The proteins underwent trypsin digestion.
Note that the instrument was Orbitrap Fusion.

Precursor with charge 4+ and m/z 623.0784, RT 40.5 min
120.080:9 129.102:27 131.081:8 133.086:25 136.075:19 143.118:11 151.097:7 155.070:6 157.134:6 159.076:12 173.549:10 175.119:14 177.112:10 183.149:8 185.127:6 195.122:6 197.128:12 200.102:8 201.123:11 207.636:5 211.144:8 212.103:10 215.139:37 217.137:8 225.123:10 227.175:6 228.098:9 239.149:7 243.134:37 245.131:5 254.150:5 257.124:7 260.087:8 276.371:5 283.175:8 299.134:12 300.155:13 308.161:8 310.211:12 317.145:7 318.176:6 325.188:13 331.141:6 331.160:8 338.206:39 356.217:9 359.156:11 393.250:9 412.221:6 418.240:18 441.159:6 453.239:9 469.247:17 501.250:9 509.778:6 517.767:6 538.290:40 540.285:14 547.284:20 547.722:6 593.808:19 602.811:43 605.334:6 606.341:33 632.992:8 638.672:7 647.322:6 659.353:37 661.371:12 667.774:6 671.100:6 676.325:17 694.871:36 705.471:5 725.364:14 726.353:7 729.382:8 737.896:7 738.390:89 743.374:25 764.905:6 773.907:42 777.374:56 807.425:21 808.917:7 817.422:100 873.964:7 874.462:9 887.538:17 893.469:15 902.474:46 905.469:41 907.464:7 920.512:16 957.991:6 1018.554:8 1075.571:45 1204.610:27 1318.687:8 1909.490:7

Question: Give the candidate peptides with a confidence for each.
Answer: {"ELLMAQGLSASALEGLKTEEGSVR": "almost certain, 99%"}

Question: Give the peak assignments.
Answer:
  175.119 y1
  418.240 y4
  547.284 y5
  676.325 y6
  777.374 y7
  905.469 y8
  453.239 y8++
  1018.554 y9
  509.778 y9++
  1075.571 y10
  538.290 y10++
  1204.610 y11
  602.811 y11++
  659.353 y12++
  694.871 y13++
  738.390 y14++
  773.907 y15++
  817.422 y16++
  873.964 y17++
  902.474 y18++
  243.134 b2
  356.217 b3
  743.374 b7
  593.808 y11-H2O++
  729.382 y14-H2O++
  764.905 y15-H2O++
  893.469 y18-H2O++
  957.991 y19-NH3++
  225.123 b2-H2O
  338.206 b3-H2O
  469.247 b4-H2O
  540.285 b5-H2O
  725.364 b7-H2O
  726.353 b7-NH3
  215.139 a2
  131.081 internal SA-CO
  157.134 internal AL-CO
  159.076 internal SA
  185.127 internal AL
  200.102 internal AQ
  201.123 internal LS
  217.137 internal LM-CO
  227.175 internal LL
  245.131 internal LM
  257.124 internal AQG
  300.155 internal LEG
  317.145 internal SASA
  331.141 internal MAQ
  874.462 y17++ M+1

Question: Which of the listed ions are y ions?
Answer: y1, y4, y5, y6, y7, y8, y9, y10, y11, y12, y13, y14, y15, y16, y17 and y18.

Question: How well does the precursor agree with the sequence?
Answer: A theoretical m/z of 623.0784 puts the error at +0.1 ppm.